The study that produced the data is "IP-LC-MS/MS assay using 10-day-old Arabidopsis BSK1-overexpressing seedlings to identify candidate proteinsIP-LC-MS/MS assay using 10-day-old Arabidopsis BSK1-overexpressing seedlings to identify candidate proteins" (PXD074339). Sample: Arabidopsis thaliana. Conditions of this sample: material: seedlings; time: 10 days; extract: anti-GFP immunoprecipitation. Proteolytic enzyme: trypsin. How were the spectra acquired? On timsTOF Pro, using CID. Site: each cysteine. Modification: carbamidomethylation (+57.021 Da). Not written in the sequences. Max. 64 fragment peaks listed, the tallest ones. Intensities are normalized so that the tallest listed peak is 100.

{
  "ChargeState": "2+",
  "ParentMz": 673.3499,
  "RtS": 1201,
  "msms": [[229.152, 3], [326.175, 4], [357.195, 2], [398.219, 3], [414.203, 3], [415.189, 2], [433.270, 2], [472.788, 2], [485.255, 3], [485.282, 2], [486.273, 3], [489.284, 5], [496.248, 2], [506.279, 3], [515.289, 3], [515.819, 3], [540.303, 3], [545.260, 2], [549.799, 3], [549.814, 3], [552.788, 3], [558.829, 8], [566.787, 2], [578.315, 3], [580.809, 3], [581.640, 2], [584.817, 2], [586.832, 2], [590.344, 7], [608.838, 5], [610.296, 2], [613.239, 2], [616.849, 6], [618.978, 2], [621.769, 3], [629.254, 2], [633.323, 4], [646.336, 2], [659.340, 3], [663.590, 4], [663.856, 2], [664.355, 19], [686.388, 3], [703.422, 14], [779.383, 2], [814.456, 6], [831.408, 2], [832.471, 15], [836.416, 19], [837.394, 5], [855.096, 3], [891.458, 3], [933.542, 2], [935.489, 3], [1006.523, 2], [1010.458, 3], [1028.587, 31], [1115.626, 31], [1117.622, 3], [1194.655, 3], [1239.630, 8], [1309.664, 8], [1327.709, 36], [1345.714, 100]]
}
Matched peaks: precursor at 1345.714, y9 at 1028.587, y10 at 1115.626, precursor-H2O^2 at 664.355, y7 at 832.471, y6 at 703.422, y5 at 590.344, y7-H2O at 814.456, y11^2 at 608.838, y4 at 489.284, int. PVE at 326.175, y6-NH3 at 686.388, y9-NH3^2 at 506.279, y10-NH3^2 at 549.799, b5-H2O at 496.248, b4 at 415.189
First choice: ETSPVELTGERK (confidence 0.99)
Modifications: none
Chemical formula: C56H96N16O22
Monoisotopic mass: 1344.6885 Da
Error: -2.4 ppm
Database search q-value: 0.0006
Order taken from the database: G9-K12